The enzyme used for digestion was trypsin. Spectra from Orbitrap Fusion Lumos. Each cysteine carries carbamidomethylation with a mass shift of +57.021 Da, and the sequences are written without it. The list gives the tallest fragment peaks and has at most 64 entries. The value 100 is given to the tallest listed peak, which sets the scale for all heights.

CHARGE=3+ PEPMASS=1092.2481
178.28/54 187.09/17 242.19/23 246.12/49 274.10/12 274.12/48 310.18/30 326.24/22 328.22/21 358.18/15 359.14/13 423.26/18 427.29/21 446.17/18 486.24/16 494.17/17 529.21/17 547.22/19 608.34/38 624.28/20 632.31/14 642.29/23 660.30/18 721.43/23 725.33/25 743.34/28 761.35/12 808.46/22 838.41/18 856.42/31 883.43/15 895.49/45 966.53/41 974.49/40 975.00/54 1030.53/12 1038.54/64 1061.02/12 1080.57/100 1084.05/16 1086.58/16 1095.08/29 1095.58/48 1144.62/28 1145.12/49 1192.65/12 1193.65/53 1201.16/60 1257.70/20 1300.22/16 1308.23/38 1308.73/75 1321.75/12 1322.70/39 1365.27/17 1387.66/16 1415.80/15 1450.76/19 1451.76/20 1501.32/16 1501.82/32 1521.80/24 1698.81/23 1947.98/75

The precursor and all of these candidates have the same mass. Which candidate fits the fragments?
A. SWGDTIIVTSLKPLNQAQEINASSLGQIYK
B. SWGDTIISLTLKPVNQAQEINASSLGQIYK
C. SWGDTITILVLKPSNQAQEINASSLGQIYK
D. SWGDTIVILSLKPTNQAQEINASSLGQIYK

C, namely SWGDTITILVLKPSNQAQEINASSLGQIYK. Matched b and y ions per candidate: 18 for A, 18 for B, 27 for C and 18 for D.

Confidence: 0.99
Peak assignments: 242.19 is internal-LK; 246.12 is a2; 274.10 is internal-GDT; 274.12 is b2; 310.18 is y2; 326.24 is internal-ILV; 328.22 is internal-ITI; 359.14 is internal-WGD; 423.26 is y3; 427.29 is internal-TILV; 446.17 is b4; 529.21 is b5-H2O; 547.22 is b5; 608.34 is y5; 632.31 is a6; 642.29 is b6-H2O; 660.30 is b6; 721.43 is y6; 743.34 is b7-H2O; 761.35 is b7; 808.46 is y7; 856.42 is b8-H2O; 895.49 is y8; 966.53 is y9; 974.49 is y18^2; 975.00 is y18^2 iso1; 1038.54 is y19^2; 1080.57 is y10; 1086.58 is b10; 1095.08 is y20^2; 1095.58 is y20^2 iso1; 1144.62 is y21^2; 1145.12 is y21^2 iso1; 1192.65 is y22-NH3^2; 1193.65 is y11; 1201.16 is y22^2; 1257.70 is y23^2; 1308.23 is y24^2; 1308.73 is y24^2 iso1; 1322.70 is y12; 1450.76 is y13; 1451.76 is y13 iso1; 1501.32 is y28^2; 1501.82 is y28^2 iso1; 1521.80 is y14; 1947.98 is y18